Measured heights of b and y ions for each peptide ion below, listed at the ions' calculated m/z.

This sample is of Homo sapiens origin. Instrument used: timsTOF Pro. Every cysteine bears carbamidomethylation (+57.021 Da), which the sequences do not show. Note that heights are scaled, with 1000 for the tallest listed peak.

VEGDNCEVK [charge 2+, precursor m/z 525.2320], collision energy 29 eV
BEGIN PEAKS
649.297 <1000> y5
764.324 <798> y6
804.283 <790> b7
821.346 <622> y7
903.351 <731> b8
950.388 <597> y8
END PEAKS

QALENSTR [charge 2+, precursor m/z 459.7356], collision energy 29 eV
BEGIN PEAKS
363.199 <780> y3
442.230 <941> b4
477.242 <1000> y4
606.284 <720> y5
719.368 <484> y6
790.405 <468> y7
END PEAKS

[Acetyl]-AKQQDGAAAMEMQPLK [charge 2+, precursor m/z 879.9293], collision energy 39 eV
BEGIN PEAKS
242.150 <665> b2
370.208 <665> b3
498.267 <591> b4
613.294 <523> b5
670.315 <1000> b6
883.427 <289> b9
1089.543 <443> y10
1146.565 <645> y11
1261.592 <329> y12
1389.650 <309> y13
END PEAKS

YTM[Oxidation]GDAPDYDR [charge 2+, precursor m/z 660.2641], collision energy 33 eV
BEGIN PEAKS
412.154 <644> b3
453.209 <733> y3
655.239 <426> b6
665.289 <940> y5
736.326 <1000> y6
851.353 <277> y7
908.374 <119> y8
1055.410 <624> y9
1156.458 <475> y10
END PEAKS

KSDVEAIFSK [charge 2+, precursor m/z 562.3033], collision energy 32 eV
BEGIN PEAKS
234.145 <689> y2
331.161 <257> b3
381.213 <991> y3
430.230 <287> b4
494.297 <317> y4
559.272 <172> b5
565.334 <207> y5
630.309 <482> b6
694.377 <177> y6
743.393 <1000> b7
793.445 <574> y7
890.462 <278> b8
908.472 <444> y8
977.494 <231> b9
995.504 <420> y9
END PEAKS